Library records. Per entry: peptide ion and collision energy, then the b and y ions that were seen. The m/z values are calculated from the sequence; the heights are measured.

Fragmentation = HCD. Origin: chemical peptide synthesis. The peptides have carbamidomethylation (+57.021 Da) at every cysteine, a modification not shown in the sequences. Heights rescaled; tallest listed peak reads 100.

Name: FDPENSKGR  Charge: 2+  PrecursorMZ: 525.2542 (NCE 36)
pk 175.119 5 y1, pk 232.140 6 y2, pk 263.103 9 b2, pk 281.159 3 y5^2, pk 345.680 5 y6^2,
pk 360.235 5 y3, pk 394.206 100 y7^2, pk 447.267 14 y4, pk 451.720 6 y8^2, pk 561.310 52 y5,
pk 690.353 40 y6, pk 787.406 64 y7, pk 902.433 3 y8

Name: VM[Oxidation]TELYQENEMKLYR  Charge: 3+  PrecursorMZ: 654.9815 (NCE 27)
pk 247.111 23 b2, pk 541.769 4 y8^2, pk 687.330 24 y10^2, pk 743.872 21 y11^2, pk 808.393 22 y12^2,
pk 858.917 100 y13^2, pk 932.434 17 y14^2, pk 1082.530 6 y8

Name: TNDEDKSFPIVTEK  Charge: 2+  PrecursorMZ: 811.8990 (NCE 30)
pk 147.113 39 y1, pk 216.098 29 b2, pk 276.155 32 y2, pk 331.125 31 b3, pk 377.203 100 y3,
pk 460.167 17 b4, pk 476.271 46 y4, pk 517.725 10 b9^2, pk 574.267 4 b10^2, pk 575.194 21 b5,
pk 589.356 4 y5, pk 623.801 3 b11^2, pk 646.840 4 y11^2, pk 686.408 62 y6, pk 703.289 13 b6,
pk 704.354 21 y12^2, pk 761.375 19 y13^2, pk 833.477 27 y7, pk 920.509 46 y8, pk 937.390 30 b8,
pk 1034.443 3 b9, pk 1048.604 22 y9, pk 1147.527 17 b10, pk 1163.631 20 y10, pk 1246.595 15 b11,
pk 1292.673 5 y11, pk 1347.643 3 b12, pk 1407.700 5 y12

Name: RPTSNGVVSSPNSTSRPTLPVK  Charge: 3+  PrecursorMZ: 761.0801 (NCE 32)
pk 147.113 48 y1, pk 343.234 50 y3, pk 356.690 16 b7^2, pk 406.225 8 b8^2, pk 543.319 7 y10^2,
pk 613.305 31 b6, pk 648.867 37 y12^2, pk 712.374 44 b7, pk 735.899 10 y14^2, pk 811.442 20 b8,
pk 814.411 9 b16^2, pk 897.552 7 y8, pk 898.474 15 b9, pk 913.461 21 b18^2, pk 970.003 100 b19^2,
pk 985.506 31 b10, pk 998.599 8 y9, pk 1063.066 9 y21^2, pk 1068.064 64 b21^2, pk 1085.631 9 y10,
pk 1199.674 9 y11, pk 1296.727 28 y12, pk 1383.759 5 y13, pk 1470.791 10 y14

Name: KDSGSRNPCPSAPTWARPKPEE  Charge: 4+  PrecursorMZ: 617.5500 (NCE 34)
pk 148.060 100 y1, pk 244.129 17 b2, pk 316.162 8 b6^2, pk 373.183 12 b7^2, pk 374.156 59 y3,
pk 501.725 27 b9^2, pk 506.764 11 y8^2, pk 593.767 23 b11^2, pk 605.814 44 y10^2, pk 629.286 19 b12^2,
pk 641.333 10 y11^2, pk 728.336 20 b14^2, pk 733.375 10 y13^2, pk 745.359 16 b7, pk 755.405 13 y6,
pk 780.366 10 y21^3, pk 826.442 26 y7, pk 983.471 19 b18^2, pk 1012.521 31 y8, pk 1113.569 21 y9,
pk 1210.621 56 y10

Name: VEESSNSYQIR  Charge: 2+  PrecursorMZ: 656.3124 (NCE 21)
pk 175.119 21 y1, pk 229.118 100 b2, pk 288.203 17 y2, pk 358.161 33 b3, pk 390.704 1 y6^2,
pk 416.262 18 y3, pk 434.220 1 y7^2, pk 445.193 13 b4, pk 477.736 1 y8^2, pk 532.225 5 b5,
pk 542.257 32 y9^2, pk 579.325 20 y4, pk 606.778 18 y10^2, pk 646.268 5 b6, pk 666.357 23 y5,
pk 733.300 4 b7, pk 780.400 24 y6, pk 867.432 27 y7, pk 896.363 3 b8, pk 954.464 47 y8,
pk 1024.422 4 b9, pk 1083.506 68 y9, pk 1137.506 5 b10, pk 1212.549 4 y10

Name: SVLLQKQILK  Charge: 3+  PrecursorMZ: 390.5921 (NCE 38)
pk 147.113 100 y1, pk 187.108 58 b2, pk 260.197 49 y2, pk 300.192 8 b3, pk 373.281 26 y3,
pk 379.250 3 y6^2, pk 435.792 9 y7^2, pk 492.334 2 y8^2, pk 501.340 30 y4, pk 629.434 53 y5,
pk 757.493 28 y6, pk 797.488 2 b7, pk 870.577 16 y7

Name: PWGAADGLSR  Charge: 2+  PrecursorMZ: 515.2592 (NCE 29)
pk 175.119 3 y1, pk 262.151 2 y2, pk 284.139 28 b2, pk 341.161 7 b3, pk 375.235 1 y3,
pk 412.198 5 b4, pk 432.257 20 y4, pk 466.733 5 y9^2, pk 483.235 1 b5, pk 547.283 6 y5,
pk 598.262 2 b6, pk 618.321 12 y6, pk 689.358 9 y7, pk 746.379 100 y8, pk 932.458 39 y9

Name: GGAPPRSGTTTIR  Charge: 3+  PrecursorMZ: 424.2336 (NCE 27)
pk 115.050 3 b2, pk 175.119 2 y1, pk 186.087 5 b3, pk 245.653 1 y4^2, pk 283.140 1 b4,
pk 288.203 1 y2, pk 389.251 1 y3, pk 391.201 1 b9^2, pk 446.254 1 y8^2, pk 490.298 1 y4,
pk 494.780 36 y9^2, pk 543.307 100 y10^2, pk 578.825 8 y11^2, pk 607.336 1 y12^2, pk 680.347 1 b8,
pk 735.400 1 y7, pk 781.395 1 b9